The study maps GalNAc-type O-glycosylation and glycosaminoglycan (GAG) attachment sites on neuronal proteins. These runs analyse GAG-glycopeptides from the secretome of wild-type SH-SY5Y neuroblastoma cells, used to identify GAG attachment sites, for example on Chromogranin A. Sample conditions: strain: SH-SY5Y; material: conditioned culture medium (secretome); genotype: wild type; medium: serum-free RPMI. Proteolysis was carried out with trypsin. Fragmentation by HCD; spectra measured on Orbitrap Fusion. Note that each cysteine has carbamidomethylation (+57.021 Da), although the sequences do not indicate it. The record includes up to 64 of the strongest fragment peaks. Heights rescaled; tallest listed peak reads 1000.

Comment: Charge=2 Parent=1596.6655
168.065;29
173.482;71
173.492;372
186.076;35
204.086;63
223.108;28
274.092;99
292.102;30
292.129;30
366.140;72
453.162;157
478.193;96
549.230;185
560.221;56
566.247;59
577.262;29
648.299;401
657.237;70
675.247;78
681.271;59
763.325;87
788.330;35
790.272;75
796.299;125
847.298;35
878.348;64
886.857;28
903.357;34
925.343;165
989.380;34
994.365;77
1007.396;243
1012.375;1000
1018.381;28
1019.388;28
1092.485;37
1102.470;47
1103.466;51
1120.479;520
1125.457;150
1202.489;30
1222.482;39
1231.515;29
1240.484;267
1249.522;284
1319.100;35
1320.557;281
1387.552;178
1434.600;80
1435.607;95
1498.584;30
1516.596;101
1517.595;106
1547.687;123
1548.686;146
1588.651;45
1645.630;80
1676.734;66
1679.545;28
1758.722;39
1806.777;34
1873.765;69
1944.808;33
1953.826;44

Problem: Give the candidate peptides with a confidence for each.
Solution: {"ADYQAVDDEIEANLEEFDISEDDIDDGF": 0.99}

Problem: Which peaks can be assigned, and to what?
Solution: 1012.375 [y9] | 1120.479 [b10] | 648.299 [b6] | 1249.522 [b11] | 1320.557 [b12] | 1240.484 [y11] | 1007.396 [b9] | 549.230 [b5] | 1387.552 [y12] | 925.343 [y8] | 453.162 [y4] | 1125.457 [y10] | 1548.686 [b14+i] | 796.299 [y7] | 1547.687 [b14] | 1517.595 [y13+i] | 1516.596 [y13] | 478.193 [b4] | 1435.607 [b13+i] | 763.325 [b7] | 1645.630 [y14] | 1434.600 [b13] | 994.365 [y9-H2O] | 1676.734 [b15] | 878.348 [b8] | 566.247 [y5] | 681.271 [y6] | 1103.466 [b10-H2O+i] | 1102.470 [b10-H2O] | 1222.482 [y11-H2O] | 1758.722 [y15] | 1092.485 [a10] | 989.380 [b9-H2O] | 1498.584 [y13-H2O] | 292.129 [internal YQ] | 1231.515 [b11-H2O] | 223.108 [y2]

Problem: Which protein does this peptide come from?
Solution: Calpain-2 catalytic subunit (CAPN2, P17655), residues 507 to 534.